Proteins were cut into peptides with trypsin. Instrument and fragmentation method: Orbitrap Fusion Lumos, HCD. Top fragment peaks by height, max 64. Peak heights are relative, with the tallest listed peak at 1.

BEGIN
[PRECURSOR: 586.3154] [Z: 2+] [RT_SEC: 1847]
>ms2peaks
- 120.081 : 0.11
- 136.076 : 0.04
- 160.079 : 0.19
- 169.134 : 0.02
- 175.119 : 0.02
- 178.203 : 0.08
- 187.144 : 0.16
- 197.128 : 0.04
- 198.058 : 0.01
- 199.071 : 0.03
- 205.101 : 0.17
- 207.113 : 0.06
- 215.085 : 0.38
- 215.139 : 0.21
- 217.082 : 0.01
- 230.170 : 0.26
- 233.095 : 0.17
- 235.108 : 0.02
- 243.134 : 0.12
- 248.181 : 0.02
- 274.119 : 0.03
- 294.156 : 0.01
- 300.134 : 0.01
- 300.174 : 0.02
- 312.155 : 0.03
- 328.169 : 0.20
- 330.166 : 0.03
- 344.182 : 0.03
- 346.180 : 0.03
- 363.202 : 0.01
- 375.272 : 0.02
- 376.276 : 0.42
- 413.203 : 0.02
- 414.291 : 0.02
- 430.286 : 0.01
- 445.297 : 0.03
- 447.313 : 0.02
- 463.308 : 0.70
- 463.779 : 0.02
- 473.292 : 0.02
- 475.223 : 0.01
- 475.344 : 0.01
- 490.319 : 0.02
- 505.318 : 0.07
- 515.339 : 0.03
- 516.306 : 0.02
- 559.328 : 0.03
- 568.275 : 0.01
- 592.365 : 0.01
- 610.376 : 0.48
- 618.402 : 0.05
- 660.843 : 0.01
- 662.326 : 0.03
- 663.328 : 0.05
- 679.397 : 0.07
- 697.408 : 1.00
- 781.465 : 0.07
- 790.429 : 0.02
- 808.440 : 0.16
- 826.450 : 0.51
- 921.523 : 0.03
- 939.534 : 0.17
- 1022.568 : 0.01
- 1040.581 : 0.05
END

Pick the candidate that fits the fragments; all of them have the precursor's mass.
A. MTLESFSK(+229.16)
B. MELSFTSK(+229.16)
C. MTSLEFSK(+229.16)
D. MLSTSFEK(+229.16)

MTLESFSK(+229.16), listed as A. Matching b and y ions: 10 for A, 3 for B, 6 for C and 3 for D.

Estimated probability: 99%
Fragment ions:
m/z 120.081: F immonium
m/z 187.144: int TL-CO
m/z 197.128: int TL-H2O
m/z 199.071: int ES-H2O
m/z 205.101: a_2
m/z 207.113: int SF-CO
m/z 215.085: b_2-H2O
m/z 215.139: int TL
m/z 217.082: int ES
m/z 230.170: whole tag
m/z 233.095: b_2
m/z 235.108: int SF
m/z 243.134: int LE
m/z 312.155: int LES-H2O
m/z 328.169: b_3-H2O
m/z 330.166: int LES
m/z 344.182: int TLE
m/z 346.180: b_3
m/z 376.276: y_1
m/z 445.297: y_2-H2O
m/z 463.308: y_2
m/z 475.223: b_4
m/z 592.365: y_3-H2O
m/z 610.376: y_3
m/z 679.397: y_4-H2O
m/z 697.408: y_4
m/z 808.440: y_5-H2O
m/z 826.450: y_5
m/z 921.523: y_6-H2O
m/z 939.534: y_6
m/z 1022.568: y_7-H2O
m/z 1040.581: y_7